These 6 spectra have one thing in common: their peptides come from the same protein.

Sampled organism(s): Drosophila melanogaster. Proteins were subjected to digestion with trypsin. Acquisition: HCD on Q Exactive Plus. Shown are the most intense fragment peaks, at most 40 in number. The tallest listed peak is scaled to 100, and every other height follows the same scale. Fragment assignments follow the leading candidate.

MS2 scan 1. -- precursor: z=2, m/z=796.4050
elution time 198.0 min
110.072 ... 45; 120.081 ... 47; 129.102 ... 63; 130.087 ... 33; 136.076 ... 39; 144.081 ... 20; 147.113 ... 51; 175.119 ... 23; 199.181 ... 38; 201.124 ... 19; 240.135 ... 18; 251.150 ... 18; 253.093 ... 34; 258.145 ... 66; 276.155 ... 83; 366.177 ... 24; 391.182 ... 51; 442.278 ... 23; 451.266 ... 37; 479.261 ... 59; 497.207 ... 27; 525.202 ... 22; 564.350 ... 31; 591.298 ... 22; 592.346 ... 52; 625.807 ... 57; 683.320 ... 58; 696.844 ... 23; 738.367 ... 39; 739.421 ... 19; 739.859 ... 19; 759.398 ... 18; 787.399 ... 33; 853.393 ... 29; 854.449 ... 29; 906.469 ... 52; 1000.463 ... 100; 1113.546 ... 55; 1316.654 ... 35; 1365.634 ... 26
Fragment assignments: 1000.463 is y(8)+; 276.155 is y(2)+; 258.145 is y(2)-H2O+; 129.102 is y(1)-H2O+; 479.261 is b(4)+; 683.320 is y(11)++; 625.807 is y(10)++; 1113.546 is y(9)+; 592.346 is b(5)+; 391.182 is y(3)+; 147.113 is y(1)+; 120.081 is F immonium; 110.072 is H immonium; 738.367 is y(6)+; 199.181 is a(2)+; 451.266 is a(4)+; 1316.654 is b(11)+; 253.093 is internal DH; 130.087 is y(1)-NH3+; 787.399 is p-H2O++; 564.350 is a(5)+; 853.393 is y(7)+; 854.449 is b(7)+; 497.207 is internal FDFS; 1365.634 is y(11)+; 366.177 is internal LDH; 591.298 is y(5)+; 739.421 is b(6)+; 739.859 is y(12)++; 201.124 is internal SI; 251.150 is internal HL
Putative peptide: LLDHLFDFSIDEK (0.99)

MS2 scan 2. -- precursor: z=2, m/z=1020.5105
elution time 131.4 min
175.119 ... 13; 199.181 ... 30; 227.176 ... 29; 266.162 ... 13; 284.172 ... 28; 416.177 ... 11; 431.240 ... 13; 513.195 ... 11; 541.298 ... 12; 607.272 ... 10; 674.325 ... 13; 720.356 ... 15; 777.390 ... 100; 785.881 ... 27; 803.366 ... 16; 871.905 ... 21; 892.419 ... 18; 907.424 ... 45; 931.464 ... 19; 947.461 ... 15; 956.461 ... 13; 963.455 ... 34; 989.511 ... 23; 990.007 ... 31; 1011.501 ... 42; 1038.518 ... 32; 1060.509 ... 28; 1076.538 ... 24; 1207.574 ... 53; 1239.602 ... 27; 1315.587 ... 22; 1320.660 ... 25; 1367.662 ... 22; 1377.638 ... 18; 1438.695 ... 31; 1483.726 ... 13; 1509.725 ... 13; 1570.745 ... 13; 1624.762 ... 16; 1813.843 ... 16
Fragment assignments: 1207.574 is y(9)+; 907.424 is y(15)++; 1011.501 is p-H2O++; 199.181 is a(2)+; 227.176 is b(2)+; 1060.509 is y(8)+; 284.172 is y(2)+; 785.881 is y(12)++; 1320.660 is y(10)+; 871.905 is y(14)++; 931.464 is y(7)+; 1813.843 is y(15)+; 803.366 is y(6)+; 720.356 is b(7)+; 947.461 is b(16)++; 266.162 is y(2)-H2O+; 1483.726 is y(11)+; 431.240 is y(3)+; 674.325 is y(5)+; 1570.745 is y(12)+
Putative peptide: LLAGDSYLFEKENEFHK (0.99)

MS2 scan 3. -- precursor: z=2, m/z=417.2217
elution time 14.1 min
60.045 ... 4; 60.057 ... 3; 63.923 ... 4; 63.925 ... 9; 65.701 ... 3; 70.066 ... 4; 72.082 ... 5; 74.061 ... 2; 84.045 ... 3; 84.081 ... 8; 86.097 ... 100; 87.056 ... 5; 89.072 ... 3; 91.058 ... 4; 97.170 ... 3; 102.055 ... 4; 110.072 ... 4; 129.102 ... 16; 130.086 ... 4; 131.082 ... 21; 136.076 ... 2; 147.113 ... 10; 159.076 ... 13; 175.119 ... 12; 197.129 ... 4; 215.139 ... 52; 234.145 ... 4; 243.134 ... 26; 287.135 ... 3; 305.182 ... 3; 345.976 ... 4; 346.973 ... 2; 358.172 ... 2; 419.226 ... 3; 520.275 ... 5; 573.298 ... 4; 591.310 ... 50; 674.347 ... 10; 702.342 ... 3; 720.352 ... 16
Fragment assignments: 86.097 is L/I immonium; 215.139 is a(2)+; 591.310 is y(6)+; 243.134 is b(2)+; 131.082 is internal AS-CO; 720.352 is y(7)+; 129.102 is y(1)-H2O+; 159.076 is internal AS; 147.113 is y(1)+; 84.081 is K-NH3 immonium; 520.275 is y(5)+; 87.056 is N immonium; 102.055 is E immonium; 130.086 is y(1)-NH3+; 573.298 is y(6)-H2O+; 60.045 is S immonium; 234.145 is y(2)+; 419.226 is y(4)+; 287.135 is internal ATN; 84.045 is E-H2O immonium; 702.342 is y(7)-H2O+; 305.182 is y(3)+; 358.172 is internal ATNA; 74.061 is T immonium
Putative peptide: LEATNASK (0.99)

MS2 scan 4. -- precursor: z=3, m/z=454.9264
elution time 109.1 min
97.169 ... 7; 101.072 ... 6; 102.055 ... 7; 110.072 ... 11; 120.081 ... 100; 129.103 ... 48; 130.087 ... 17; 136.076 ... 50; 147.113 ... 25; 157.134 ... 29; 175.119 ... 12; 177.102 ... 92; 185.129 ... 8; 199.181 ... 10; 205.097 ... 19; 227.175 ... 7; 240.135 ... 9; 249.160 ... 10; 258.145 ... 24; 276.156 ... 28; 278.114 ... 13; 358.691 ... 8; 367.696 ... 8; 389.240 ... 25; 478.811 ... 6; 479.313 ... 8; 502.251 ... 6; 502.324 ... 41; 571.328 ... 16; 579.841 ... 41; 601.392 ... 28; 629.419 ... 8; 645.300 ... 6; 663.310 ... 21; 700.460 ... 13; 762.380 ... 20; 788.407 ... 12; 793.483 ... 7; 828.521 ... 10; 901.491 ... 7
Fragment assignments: 120.081 is F immonium; 177.102 is a(2)+; 129.103 is y(1)-H2O+; 502.324 is y(4)+; 579.841 is y(10)++; 276.156 is y(2)+; 601.392 is y(5)+; 147.113 is y(1)+; 389.240 is y(3)+; 258.145 is y(2)-H2O+; 663.310 is b(6)+; 762.380 is b(7)+; 205.097 is b(2)+; 130.087 is y(1)-NH3+; 571.328 is y(10)-NH3++; 700.460 is y(6)+; 199.181 is internal LL-CO; 828.521 is y(7)+; 227.175 is internal LL; 102.055 is E immonium; 645.300 is b(6)-H2O+; 478.811 is y(8)++; 101.072 is Q immonium
Putative peptide: GFSDKQVVLLEK (0.99)

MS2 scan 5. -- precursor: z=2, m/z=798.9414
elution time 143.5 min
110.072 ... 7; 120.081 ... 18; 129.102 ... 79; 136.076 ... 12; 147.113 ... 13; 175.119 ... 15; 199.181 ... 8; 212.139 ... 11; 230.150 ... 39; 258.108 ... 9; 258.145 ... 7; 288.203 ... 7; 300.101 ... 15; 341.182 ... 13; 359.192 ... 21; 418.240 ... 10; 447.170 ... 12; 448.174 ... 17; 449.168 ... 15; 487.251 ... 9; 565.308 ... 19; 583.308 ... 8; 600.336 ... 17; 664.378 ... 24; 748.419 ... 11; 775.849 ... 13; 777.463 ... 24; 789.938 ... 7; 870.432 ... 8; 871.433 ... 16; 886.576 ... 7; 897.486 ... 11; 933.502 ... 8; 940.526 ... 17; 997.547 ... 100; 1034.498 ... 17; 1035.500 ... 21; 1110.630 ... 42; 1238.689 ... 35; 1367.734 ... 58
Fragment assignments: 997.547 is y(9)+; 1367.734 is y(12)+; 1110.630 is y(10)+; 230.150 is b(2)+; 1238.689 is y(11)+; 664.378 is y(6)+; 777.463 is y(7)+; 359.192 is b(3)+; 565.308 is y(5)+; 120.081 is F immonium; 940.526 is y(8)+; 600.336 is b(5)+; 175.119 is y(1)+; 341.182 is b(3)-H2O+; 136.076 is Y immonium; 212.139 is b(2)-H2O+; 748.419 is y(13)++; 418.240 is y(4)+; 258.108 is internal EQ; 487.251 is b(4)+; 583.308 is b(5)-NH3+; 933.502 is b(8)+; 789.938 is p-H2O++; 258.145 is internal KE
Putative peptide: TKEQLGYIVFSGVR (0.99)

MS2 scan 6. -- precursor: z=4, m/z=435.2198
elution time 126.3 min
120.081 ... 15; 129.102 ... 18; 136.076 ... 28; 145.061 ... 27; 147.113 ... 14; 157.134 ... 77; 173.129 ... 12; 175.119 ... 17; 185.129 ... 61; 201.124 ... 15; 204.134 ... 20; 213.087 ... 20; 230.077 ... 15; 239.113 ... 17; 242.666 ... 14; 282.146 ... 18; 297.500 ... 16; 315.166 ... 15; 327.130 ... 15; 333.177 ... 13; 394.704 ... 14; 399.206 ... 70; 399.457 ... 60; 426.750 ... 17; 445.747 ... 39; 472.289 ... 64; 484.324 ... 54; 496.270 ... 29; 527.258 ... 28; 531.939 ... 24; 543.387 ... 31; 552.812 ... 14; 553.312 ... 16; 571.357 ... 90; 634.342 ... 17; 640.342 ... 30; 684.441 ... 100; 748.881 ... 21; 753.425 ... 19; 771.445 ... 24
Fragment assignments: 399.206 is y(14)++++; 399.457 is y(14)++++ isotope; 445.747 is y(8)++; 640.342 is y(6)+; 496.270 is y(9)++; 527.258 is y(5)+; 136.076 is Y immonium; 145.061 is b(2)+; 531.939 is y(14)+++; 748.881 is y(13)++; 204.134 is y(2)+; 753.425 is y(7)+; 129.102 is y(1)-H2O+; 634.342 is y(11)++; 553.312 is y(10)++ isotope; 297.500 is y(8)+++; 327.130 is internal PDN; 315.166 is y(3)-H2O+; 552.812 is y(10)++; 147.113 is y(1)+; 333.177 is y(3)+
Putative peptide: SGPDNYLTHLIGHEGK (0.99)

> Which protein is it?
Insulin-degrading enzyme (Ide, P22817).

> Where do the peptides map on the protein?
SGPDNYLTHLIGHEGK (301-316), GFSDKQVVLLEK (606-617), LLDHLFDFSIDEK (618-630), LEATNASK (722-729), LLAGDSYLFEKENEFHK (745-761), TKEQLGYIVFSGVR (799-812).

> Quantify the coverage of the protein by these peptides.
Of the 990 residues in the protein, the peptides cover 80, or 8%.